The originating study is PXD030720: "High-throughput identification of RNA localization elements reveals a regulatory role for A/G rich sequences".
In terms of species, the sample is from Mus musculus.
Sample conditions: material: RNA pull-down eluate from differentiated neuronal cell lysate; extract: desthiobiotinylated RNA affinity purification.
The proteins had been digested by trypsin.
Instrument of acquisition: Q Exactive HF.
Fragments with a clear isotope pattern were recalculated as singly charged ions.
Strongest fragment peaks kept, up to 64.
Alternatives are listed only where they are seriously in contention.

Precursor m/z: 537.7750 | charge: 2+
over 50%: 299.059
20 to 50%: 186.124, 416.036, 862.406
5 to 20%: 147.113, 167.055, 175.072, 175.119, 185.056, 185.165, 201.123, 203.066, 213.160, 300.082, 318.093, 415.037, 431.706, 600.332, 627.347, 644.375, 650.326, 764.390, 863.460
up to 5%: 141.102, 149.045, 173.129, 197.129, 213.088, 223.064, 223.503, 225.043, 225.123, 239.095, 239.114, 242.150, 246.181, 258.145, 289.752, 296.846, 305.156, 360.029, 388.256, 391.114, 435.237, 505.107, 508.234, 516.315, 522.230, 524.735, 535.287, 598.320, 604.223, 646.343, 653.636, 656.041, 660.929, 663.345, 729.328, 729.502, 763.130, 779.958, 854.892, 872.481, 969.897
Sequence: DSDIQQLQK, secure, 99%
Chemical formula: C44H75N13O18; Mass error: +0.1 ppm; Intensity explained: 21%; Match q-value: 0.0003; Measured neutral mass: 1073.535 Da; Order taken from the database: D1-S2, L7-Q8
Identified fragments: y5 = 644.375; b3 = 318.093; a2 = 175.072; b3-18 = 300.082; b2-18 = 185.056; y5-17 = 627.347; y1 = 147.113; b2 = 203.066; y2-17 = 258.145; y3 = 388.256; y4 = 516.315; y7 = 872.481